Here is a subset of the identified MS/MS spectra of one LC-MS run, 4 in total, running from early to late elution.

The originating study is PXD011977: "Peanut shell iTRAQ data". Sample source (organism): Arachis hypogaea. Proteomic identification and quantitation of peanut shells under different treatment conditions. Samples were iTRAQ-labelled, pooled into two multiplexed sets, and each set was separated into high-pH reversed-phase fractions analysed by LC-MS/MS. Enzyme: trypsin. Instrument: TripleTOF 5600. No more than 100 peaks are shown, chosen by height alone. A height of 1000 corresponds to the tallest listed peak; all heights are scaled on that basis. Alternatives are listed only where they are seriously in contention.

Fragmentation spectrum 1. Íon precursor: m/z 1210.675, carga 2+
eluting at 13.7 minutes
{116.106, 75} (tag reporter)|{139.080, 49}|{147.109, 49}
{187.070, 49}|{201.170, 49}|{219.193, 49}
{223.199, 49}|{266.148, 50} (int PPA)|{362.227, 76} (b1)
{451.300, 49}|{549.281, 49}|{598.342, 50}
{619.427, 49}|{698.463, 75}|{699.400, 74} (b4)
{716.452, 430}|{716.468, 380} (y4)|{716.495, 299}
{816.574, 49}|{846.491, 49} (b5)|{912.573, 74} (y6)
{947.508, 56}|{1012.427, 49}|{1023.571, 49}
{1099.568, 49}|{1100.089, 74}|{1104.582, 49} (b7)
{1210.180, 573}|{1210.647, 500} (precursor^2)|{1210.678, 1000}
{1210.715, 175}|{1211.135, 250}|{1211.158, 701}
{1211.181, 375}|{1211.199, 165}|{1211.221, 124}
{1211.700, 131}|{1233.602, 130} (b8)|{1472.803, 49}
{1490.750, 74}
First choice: (+304.21)-GVHTFEEESTSPVPPAK(+304.21) [90%]

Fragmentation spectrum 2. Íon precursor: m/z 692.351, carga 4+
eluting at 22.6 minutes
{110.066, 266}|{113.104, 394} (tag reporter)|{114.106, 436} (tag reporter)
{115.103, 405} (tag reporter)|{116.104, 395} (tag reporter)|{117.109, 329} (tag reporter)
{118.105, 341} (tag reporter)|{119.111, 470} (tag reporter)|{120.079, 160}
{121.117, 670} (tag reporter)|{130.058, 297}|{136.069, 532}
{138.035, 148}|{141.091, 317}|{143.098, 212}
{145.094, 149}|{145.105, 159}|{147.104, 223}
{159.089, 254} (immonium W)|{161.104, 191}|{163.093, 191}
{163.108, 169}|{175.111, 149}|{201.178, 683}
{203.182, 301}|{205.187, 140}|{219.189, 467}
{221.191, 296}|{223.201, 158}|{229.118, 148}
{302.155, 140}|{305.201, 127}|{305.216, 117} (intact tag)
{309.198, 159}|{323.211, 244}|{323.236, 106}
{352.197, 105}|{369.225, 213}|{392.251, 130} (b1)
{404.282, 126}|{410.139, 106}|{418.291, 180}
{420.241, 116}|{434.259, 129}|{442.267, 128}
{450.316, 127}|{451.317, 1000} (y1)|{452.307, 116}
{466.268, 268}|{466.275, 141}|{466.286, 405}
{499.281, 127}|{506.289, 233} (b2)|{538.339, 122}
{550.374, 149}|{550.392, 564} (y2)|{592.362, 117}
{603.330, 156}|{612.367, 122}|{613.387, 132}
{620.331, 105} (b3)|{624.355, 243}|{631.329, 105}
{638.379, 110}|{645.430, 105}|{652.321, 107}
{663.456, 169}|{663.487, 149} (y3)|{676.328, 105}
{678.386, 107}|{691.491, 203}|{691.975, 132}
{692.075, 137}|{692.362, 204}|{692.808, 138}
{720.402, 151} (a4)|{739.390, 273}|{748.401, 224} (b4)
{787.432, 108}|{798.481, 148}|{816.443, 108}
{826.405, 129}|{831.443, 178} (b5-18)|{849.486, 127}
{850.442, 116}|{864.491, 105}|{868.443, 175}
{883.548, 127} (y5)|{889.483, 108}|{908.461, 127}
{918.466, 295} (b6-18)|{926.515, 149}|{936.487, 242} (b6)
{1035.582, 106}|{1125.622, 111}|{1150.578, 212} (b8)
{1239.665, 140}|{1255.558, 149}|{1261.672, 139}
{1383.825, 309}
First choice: (+304.21)-SNNQTSVDWSETDDGYIVK(+304.21) [99%]

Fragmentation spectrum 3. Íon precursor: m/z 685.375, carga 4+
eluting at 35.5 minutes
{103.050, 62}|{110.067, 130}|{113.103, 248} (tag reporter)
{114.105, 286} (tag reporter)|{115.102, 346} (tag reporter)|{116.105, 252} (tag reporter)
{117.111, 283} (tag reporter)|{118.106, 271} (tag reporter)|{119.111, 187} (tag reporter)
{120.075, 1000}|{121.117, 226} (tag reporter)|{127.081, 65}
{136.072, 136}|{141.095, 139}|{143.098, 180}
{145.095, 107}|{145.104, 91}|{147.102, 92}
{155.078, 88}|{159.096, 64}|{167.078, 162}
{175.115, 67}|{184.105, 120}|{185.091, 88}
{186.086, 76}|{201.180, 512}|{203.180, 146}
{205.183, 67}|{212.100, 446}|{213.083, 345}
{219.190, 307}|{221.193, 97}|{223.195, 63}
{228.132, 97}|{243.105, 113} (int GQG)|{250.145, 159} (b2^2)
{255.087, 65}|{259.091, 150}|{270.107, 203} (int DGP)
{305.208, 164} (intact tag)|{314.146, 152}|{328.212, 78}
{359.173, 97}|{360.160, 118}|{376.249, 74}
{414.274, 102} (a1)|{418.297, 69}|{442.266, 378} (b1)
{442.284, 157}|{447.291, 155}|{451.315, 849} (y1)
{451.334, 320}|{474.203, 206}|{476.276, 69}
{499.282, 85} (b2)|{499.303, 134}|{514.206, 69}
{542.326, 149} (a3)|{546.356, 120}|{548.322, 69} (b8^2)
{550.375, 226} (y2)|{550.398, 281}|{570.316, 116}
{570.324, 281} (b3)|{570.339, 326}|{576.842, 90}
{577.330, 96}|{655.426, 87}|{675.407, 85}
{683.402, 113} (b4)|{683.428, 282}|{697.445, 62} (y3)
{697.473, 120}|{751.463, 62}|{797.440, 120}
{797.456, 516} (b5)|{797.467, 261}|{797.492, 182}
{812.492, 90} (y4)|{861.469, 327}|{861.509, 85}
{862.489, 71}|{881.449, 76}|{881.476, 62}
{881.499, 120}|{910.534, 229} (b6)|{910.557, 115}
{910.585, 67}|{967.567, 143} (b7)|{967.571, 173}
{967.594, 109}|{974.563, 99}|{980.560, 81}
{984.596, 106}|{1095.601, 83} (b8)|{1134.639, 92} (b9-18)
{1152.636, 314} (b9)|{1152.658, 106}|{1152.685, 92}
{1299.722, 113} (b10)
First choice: (+304.21)-HGAINLGQGFPNFDGPDFVK(+304.21) [99%]

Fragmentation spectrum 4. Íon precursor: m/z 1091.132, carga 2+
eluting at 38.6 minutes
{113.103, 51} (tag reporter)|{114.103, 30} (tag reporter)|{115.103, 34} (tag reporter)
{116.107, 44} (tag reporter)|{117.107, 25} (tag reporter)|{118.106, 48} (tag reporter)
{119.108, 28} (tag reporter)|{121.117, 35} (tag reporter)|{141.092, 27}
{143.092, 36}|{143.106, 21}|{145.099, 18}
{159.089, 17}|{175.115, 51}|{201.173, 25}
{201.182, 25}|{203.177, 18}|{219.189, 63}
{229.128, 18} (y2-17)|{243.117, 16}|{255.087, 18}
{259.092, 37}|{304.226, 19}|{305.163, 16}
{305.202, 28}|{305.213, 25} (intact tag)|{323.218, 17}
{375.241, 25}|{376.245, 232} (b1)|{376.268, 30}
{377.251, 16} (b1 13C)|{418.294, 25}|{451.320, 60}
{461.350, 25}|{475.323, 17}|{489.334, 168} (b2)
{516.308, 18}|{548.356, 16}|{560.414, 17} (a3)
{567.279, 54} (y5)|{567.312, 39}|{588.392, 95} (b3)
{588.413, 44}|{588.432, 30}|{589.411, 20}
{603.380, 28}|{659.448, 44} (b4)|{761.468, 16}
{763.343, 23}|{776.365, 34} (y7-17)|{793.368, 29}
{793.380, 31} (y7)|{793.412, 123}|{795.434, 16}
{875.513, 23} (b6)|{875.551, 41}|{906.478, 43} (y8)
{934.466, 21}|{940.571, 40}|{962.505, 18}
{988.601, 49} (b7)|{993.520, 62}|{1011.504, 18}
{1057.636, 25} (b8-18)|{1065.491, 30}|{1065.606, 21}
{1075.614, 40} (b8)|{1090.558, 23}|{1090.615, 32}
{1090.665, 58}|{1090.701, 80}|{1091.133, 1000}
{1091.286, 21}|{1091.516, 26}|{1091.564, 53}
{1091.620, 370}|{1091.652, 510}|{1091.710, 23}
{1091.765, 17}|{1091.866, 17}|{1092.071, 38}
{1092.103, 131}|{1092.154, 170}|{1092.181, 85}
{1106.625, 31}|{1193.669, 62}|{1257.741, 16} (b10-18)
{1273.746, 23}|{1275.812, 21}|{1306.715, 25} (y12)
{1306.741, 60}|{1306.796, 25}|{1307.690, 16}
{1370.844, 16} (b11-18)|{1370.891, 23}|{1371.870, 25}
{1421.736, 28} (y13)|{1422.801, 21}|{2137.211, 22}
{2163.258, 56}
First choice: (+304.21)-ALVATDLSISIPEGTYAR [99%]